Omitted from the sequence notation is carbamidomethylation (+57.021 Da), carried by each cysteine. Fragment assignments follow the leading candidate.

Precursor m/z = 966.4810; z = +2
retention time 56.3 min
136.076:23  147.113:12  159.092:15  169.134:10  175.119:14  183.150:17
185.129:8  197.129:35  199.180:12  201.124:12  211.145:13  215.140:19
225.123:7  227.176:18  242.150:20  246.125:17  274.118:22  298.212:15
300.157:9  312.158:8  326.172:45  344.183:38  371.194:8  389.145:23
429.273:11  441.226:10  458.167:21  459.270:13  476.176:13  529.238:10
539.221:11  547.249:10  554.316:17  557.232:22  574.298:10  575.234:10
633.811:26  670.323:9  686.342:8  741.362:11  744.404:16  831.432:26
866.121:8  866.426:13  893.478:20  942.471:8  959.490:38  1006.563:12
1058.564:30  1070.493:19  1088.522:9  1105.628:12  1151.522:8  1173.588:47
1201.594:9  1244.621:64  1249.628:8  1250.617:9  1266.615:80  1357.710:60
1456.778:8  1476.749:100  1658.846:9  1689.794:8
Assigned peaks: 459.27 = y4, 574.30 = y5 +D, 744.40 = y7 +GI, 831.43 = y8 +S, 959.49 = y9 +Q, 1058.56 = y10 +V, 1173.59 = y11 +D, 1244.62 = y12 +A, 1357.71 = y13 +L, 1456.78 = y14 +V, 1658.85 = y16 +DS, 274.12 = b2 +SW, 389.15 = b3 +D, 476.18 = b4 +S, 942.47 = y9-NH3, 458.17 = b4-H2O, 557.23 = b5-H2O, 670.32 = b6-H2O, 741.36 = b7-H2O, 246.13 = a2, 300.16 = int. LAD, 159.09 = Imm-W
Candidate: SWDSVLADVQSGIDRVNA (0.99)
Calculated monoisotopic mass: 1930.9385 Da; Precursor error: +4.6 ppm; Matched intensity: 39%

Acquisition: Peptides were generated by digestion with trypsin.